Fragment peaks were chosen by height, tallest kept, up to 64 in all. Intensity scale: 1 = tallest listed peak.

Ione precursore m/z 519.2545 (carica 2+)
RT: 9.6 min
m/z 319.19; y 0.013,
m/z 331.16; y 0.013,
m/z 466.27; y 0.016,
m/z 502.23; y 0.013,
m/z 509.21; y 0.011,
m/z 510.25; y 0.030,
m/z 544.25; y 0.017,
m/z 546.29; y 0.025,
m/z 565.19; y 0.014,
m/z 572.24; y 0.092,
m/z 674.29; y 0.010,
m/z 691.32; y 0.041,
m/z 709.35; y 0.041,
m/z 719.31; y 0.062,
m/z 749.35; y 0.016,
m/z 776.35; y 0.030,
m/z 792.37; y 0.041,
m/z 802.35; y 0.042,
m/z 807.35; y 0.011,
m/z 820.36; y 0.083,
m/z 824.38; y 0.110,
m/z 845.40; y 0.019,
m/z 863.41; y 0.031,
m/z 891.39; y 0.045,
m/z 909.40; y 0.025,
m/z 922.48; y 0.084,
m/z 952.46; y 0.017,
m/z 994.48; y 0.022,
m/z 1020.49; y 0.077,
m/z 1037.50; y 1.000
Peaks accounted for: 319.19 (y(3)), 466.27 (y(4)), 922.48 (y(8)), 572.24 (b(5)), 719.31 (b(6)), 820.36 (b(7)), 891.39 (b(8)), 749.35 (y(7)-17), 802.35 (b(7)-18), 544.25 (a(5)), 691.32 (a(6)), 792.37 (a(7)), 863.41 (a(8)), 510.25 (parent-18(2+)), 1037.50 (parent)
Candidates:
  DRNGEFTAK - almost certain, 99%
PTMs: none; Molecular formula: C43H68N14O16; Calculated monoisotopic mass: 1036.4938 Da; Precursor error: +0.6 ppm; Explained intensity: 79%; Backbone bonds with an ion: 5 of 8; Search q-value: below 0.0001; Source protein: DUF3570 domain-containing protein (BKM63_16685, A0A1J7BP85); Measured neutral mass: 1036.494 Da; Residues the ladder does not order: R2-E5

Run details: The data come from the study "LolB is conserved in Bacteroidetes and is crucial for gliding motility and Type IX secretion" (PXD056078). The sample was sourced from Flavobacterium johnsoniae. Proteolysis: trypsin. Instrument | timsTOF Pro.